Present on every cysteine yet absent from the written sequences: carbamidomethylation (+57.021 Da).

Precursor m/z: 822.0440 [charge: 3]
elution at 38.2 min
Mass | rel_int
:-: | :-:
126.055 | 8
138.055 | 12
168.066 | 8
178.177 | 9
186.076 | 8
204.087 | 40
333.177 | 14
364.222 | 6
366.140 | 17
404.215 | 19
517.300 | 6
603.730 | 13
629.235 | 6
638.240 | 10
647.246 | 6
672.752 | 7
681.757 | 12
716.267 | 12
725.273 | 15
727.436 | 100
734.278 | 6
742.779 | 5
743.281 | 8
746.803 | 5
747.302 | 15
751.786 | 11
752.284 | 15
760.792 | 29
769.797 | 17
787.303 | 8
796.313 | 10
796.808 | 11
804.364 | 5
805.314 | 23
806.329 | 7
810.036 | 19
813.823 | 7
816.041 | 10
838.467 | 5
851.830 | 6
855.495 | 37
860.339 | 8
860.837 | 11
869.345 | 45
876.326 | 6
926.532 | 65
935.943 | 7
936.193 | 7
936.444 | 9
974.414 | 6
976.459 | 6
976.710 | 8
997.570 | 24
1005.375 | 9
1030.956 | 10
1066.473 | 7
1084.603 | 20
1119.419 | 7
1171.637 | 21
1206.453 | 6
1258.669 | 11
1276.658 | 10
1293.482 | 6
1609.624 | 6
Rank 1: SHSSSSSSEENSSSSAAQPLLAGEK
Match confidence: 99%
Molecular formula: C97H158N30O45; Precursor error: +4.2 ppm; Share of listed intensity explained: 68%; Bonds covered: 13 of 24; Observed mass: 2463.110 Da
Assigned peaks: 333.177 = y(3), 404.215 = y(4), 517.300 = y(5), 727.436 = y(7), 364.222 = y(7)(2+), 855.495 = y(8), 926.532 = y(9), 997.570 = y(10), 1084.603 = y(11), 1171.637 = y(12), 1258.669 = y(13), 876.326 = b(9), 1005.375 = b(10), 1119.419 = b(11), 1206.453 = b(12), 603.730 = b(12)(2+), 1293.482 = b(13), 647.246 = b(13)(2+), 734.278 = b(15)(2+), 769.797 = b(16)(2+), 1609.624 = b(17), 805.314 = b(17)(2+), 869.345 = b(18)(2+), 974.414 = b(20)(2+), 1030.956 = b(21)(2+), 1066.473 = b(22)(2+), 838.467 = y(8)-NH3, 638.240 = b(13)-H2O(2+), 681.757 = b(14)-H2O(2+), 725.273 = b(15)-H2O(2+), 760.792 = b(16)-H2O(2+), 796.313 = b(17)-H2O(2+), 796.808 = b(17)-NH3(2+), 860.339 = b(18)-H2O(2+), 860.837 = b(18)-NH3(2+), 816.041 = precursor-H2O(3+)

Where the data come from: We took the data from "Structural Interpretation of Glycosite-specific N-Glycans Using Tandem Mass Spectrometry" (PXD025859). Recorded for this sample: organism: Mus musculus; material: brain; treatment: untreated; extract: MAX glycopeptide enrichment. Protease: trypsin. The instrument was Orbitrap Fusion Lumos, and the fragmentation method was HCD.